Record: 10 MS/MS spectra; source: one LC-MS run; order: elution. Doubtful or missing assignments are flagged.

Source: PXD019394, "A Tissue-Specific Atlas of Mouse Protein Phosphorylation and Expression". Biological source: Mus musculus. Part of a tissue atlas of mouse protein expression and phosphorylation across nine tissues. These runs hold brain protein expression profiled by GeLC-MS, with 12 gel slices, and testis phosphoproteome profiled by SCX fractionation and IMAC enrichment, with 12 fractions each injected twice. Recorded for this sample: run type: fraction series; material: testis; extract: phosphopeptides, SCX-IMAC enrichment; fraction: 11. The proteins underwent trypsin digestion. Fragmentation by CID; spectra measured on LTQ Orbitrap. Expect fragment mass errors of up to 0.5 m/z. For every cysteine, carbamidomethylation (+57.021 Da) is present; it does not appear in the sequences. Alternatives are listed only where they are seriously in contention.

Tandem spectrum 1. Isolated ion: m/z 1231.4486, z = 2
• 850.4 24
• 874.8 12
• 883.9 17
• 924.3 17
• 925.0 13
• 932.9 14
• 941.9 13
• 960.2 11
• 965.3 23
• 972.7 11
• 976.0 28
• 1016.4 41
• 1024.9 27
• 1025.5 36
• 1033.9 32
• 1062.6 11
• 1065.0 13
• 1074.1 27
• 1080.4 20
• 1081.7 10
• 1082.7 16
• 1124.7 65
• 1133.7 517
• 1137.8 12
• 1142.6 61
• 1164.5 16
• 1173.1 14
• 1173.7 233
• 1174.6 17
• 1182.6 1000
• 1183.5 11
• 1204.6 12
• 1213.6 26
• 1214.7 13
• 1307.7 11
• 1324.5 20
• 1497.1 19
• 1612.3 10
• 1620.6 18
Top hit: SLDS[Phospho]DES[Phospho]EDEDDDYQQKRK - 65% or S[Phospho]LDSDES[Phospho]EDEDDDYQQKRK - 20%
Localization is not certain.
Marked peaks, assuming the first: prec-H3PO4 2+ (1182.6) | y16 2+ (1074.1) | y16-H3PO4 2+ (1024.9) | y6 (850.4) | y7 (965.3) | y10 (1324.5) | b13 (1612.3)

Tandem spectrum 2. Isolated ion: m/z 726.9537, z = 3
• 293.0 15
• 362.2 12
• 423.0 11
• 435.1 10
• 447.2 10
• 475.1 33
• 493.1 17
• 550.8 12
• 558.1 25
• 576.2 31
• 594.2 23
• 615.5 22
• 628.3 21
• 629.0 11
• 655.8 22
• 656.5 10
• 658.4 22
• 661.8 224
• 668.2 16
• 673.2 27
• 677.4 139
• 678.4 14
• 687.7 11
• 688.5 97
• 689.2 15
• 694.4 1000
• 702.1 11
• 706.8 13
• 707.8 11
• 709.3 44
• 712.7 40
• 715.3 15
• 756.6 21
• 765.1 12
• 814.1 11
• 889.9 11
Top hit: GRTAS[Phospho]DS[Phospho]DEQQWPEEKR - 50% or GRT[Phospho]ASDS[Phospho]DEQQWPEEKR - 40% or GRT[Phospho]AS[Phospho]DSDEQQWPEEKR - 5%
Localization is not certain.
Marked peaks, assuming the first: prec-H3PO4 3+ (694.4) | b12-H3PO4 2+ (712.7) | y10 2+ (673.2) | y9 2+ (615.5) | y5 (658.4) | y11 2+ (756.6)

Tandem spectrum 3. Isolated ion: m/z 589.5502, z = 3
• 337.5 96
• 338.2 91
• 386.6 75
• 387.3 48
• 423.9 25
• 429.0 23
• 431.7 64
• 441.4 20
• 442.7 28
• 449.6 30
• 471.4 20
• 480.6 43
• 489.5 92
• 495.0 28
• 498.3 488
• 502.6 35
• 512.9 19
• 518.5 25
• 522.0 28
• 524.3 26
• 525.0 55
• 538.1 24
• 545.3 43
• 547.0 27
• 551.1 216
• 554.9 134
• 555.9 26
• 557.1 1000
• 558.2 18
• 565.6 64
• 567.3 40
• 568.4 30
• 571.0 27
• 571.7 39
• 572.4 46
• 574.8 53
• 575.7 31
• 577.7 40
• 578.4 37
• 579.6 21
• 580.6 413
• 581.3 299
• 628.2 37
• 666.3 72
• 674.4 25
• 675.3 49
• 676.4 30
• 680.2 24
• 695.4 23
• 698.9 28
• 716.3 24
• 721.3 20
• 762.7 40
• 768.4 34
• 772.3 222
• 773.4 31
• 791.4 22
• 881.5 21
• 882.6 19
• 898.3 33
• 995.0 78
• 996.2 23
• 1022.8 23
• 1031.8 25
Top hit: YHGHS[Phospho]MSDPGIS[Phospho]YR - 60% or YHGHSMS[Phospho]DPGIS[Phospho]YR - 25%
Localization is not certain.
Marked peaks, assuming the first: prec-H3PO4 3+ (557.1) | b8 2+ (498.3) | y6 (772.3) | y12 3+ or b8-H2O 2+ (489.5) | y2 (338.2) | b12-H3PO4 2+ (666.3) | y5 (675.3) | y6 isotope (773.4) | y6-H3PO4 (674.4)

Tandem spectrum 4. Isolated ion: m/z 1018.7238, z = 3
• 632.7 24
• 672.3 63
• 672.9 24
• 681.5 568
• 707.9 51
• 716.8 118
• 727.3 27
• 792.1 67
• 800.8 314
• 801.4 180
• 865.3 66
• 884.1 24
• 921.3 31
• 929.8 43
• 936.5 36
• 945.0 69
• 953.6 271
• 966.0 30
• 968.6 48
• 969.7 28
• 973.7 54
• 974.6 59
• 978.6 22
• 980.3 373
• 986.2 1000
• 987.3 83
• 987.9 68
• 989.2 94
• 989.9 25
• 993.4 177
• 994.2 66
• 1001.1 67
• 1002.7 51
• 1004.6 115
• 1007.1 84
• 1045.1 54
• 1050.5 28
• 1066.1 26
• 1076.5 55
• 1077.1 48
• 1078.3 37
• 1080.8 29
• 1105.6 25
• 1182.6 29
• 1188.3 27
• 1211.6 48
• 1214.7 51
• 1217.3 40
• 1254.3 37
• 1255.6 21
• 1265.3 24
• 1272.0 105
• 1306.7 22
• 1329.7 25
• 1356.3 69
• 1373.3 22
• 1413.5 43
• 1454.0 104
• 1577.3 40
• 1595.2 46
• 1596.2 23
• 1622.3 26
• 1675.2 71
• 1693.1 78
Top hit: T[Phospho]QSDDS[Phospho]GDDDEEPAAPADNSELHHTLK - 50% or TQS[Phospho]DDS[Phospho]GDDDEEPAAPADNSELHHTLK - 40%
Localization is not certain.
Marked peaks, assuming the first: prec-H3PO4 3+ (986.2) | y12 2+ (681.5) | b18-H2O 2+ (980.3) | y15 2+ (800.8) | y13 2+ (716.8) | y23 2+ (1272.0) | b18 2+ (989.2) | b12-H3PO4 (1356.3) | y19 2+ (1045.1) | y22 2+ (1214.7) | b13-H3PO4 2+ (727.3) | y24 2+ (1329.7) | y25 2+ (1373.3)

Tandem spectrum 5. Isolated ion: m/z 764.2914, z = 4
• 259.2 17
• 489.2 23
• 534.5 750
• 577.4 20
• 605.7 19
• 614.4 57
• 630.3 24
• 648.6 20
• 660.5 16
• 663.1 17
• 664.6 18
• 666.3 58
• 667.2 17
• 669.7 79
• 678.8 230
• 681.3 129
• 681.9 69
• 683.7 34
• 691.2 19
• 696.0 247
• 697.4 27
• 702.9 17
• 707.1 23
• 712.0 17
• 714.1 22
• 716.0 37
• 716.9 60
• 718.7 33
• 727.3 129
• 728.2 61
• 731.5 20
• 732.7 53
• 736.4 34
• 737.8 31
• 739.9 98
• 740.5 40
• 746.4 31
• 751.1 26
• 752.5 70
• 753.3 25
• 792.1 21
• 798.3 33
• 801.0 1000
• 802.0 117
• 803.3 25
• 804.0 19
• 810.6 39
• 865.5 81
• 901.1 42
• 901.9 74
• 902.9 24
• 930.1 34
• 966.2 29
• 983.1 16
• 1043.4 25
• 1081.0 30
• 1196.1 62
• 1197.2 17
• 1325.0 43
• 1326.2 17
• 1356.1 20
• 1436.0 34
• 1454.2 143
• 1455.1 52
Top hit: T[Phospho]QS[Phospho]DDSGDDDEEPAAPADNSELHHTLK - 45% or TQS[Phospho]DDS[Phospho]GDDDEEPAAPADNSELHHTLK - 30% or T[Phospho]QSDDS[Phospho]GDDDEEPAAPADNSELHHTLK - 15%
Localization is not certain.
Marked peaks, assuming the first: y15 2+ (801.0) | y15 3+ (534.5) | b6-H3PO4 (696.0) | b12-H3PO4 2+ or a5 (678.8) | b12 (1454.2) | b13-H3PO4 2+ (727.3) | y12 2+ (681.3) | prec-H3PO4 4+ (739.9) | y16 2+ (865.5) | y14 2+ (752.5) | b10 (1196.1) | y13 2+ (716.9) | b12 isotope (1455.1) | b11 (1325.0) | y17 2+ (930.1) | b15-H3PO4 2+ (798.3) | b9 (1081.0) | b8 (966.2) | b5 (707.1) | b12-H3PO4 (1356.1) | b10 isotope (1197.2) | b11 isotope (1326.2) | b9-H3PO4 (983.1)

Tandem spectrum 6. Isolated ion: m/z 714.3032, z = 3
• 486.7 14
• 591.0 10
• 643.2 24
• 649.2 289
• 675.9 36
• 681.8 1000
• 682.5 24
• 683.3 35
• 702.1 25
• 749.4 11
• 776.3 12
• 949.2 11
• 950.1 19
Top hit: REVLYDS[Phospho]EGLS[Phospho]ADERGGK - 55%
Marked peaks: prec-H3PO4 3+ (681.8) | y12 2+ (683.3)

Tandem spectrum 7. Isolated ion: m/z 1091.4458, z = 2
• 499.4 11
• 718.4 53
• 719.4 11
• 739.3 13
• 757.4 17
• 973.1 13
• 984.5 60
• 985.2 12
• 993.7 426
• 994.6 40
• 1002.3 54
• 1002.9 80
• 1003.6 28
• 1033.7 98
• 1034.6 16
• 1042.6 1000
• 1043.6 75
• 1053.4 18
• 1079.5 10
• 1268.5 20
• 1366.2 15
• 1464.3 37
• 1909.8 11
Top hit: RGLLYDS[Phospho]S[Phospho]EEDEERPAR - 85%
Marked peaks: prec-H3PO4 2+ (1042.6) | y8-NH3 (984.5) | b6 (718.4) | y11 (1464.3) | y6 (757.4) | b16-H3PO4 (1909.8) | y4 (499.4) | b6 isotope (719.4)

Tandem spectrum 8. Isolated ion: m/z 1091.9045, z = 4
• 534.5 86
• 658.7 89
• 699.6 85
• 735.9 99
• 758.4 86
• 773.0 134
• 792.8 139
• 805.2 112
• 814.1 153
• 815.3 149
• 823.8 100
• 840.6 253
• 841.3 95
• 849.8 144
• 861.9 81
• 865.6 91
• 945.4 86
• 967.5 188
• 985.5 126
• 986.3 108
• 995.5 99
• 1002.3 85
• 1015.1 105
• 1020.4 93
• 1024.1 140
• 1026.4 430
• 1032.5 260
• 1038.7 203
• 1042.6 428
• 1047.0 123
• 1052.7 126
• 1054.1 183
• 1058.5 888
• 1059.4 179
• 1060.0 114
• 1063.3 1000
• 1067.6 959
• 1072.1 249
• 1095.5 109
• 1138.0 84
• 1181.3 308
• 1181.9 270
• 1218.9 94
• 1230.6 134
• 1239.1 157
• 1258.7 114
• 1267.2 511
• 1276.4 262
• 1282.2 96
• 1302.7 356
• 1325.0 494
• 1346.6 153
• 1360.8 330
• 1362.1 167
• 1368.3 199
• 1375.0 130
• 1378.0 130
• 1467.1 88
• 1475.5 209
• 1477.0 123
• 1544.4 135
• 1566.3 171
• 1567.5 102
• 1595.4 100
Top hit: DLHDDDEDEEMAETADGDSMNVEESS[Phospho]QGSTTS[Phospho]DHLQHK - 10% or DLHDDDEDEEMAETADGDSMNVEESSQGS[Phospho]TTS[Phospho]DHLQHK - 10% or DLHDDDEDEEMAETADGDSMNVEES[Phospho]SQGSTTS[Phospho]DHLQHK - 5% or DLHDDDEDEEMAETADGDSMNVEESS[Phospho]QGS[Phospho]TTSDHLQHK - 5%
Localization is not certain.
Marked peaks, assuming the first: prec-H3PO4 4+ (1067.6) | y22 2+ (1267.2) | y23 2+ (1325.0) | y24 2+ (1360.8) | y20 2+ (1181.3) | y26 2+ (1475.5) | y25-H3PO4 2+ (1362.1) | y21 2+ (1239.1) | b13 (1544.4) | b13 2+ (773.0) | y32 3+ or y22-H3PO4 2+ (1218.9) | y19 2+ (1138.0)

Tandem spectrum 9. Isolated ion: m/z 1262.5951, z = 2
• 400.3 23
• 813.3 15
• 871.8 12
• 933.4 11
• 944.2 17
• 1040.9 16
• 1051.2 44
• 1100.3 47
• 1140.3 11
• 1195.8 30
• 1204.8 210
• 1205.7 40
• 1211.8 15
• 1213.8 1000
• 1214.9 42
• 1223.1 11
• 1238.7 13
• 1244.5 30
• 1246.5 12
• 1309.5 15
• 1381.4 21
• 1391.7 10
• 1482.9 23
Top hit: [Gln->pyro-Glu]-QVDTEEAGMVTAATASNVKAS[Phospho]PKR - 65% or [Gln->pyro-Glu]-QVDTEEAGMVTAATAS[Phospho]NVKASPKR - 15% or [Gln->pyro-Glu]-QVDTEEAGMVTAAT[Phospho]ASNVKASPKR - 10%
Localization is not certain.
Marked peaks, assuming the first: prec-H3PO4 2+ (1213.8) | y21 2+ (1100.3) | y21-H3PO4 2+ (1051.2) | y3 (400.3) | y15-H3PO4 (1482.9) | b8 (813.3) | y12-H3PO4 (1211.8) | y11 (1238.7)

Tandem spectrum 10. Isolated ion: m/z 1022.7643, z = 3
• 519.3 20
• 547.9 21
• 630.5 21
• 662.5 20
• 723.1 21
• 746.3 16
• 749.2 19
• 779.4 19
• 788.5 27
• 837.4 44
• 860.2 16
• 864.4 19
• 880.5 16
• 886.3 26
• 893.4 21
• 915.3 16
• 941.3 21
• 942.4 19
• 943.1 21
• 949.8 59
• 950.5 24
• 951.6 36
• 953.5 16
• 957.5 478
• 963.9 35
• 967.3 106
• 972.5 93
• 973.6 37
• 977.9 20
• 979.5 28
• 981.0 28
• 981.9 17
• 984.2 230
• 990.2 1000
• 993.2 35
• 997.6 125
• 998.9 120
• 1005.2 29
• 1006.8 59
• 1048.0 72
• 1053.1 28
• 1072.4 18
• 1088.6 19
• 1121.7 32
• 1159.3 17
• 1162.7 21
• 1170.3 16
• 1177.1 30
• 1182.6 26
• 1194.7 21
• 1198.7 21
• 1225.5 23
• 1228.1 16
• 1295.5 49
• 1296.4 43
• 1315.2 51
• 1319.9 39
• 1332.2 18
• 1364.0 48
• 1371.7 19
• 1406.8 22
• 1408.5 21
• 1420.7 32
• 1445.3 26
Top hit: KISVSDLNDPIILS[Phospho]S[Phospho]DDDDDDDDRTK - 99%
Marked peaks: prec-H3PO4 3+ (990.2) | y17-H3PO4 2+ (998.9) | b9 (972.5) | y17 2+ (1048.0) | y24-H3PO4 2+ (1364.0) | y14-H3PO4 2+ (837.4) | b9 isotope (973.6) | y25-H3PO4 2+ (1420.7) | y8 (979.5) | b19-H3PO4 2+ (1053.1) | b14 2+ (788.5) | b11 (1182.6) | y14 2+ (886.3) | y16-H3PO4 2+ (950.5) | b22-H3PO4 2+ (1225.5) | y15 2+ (943.1) | b6 (630.5)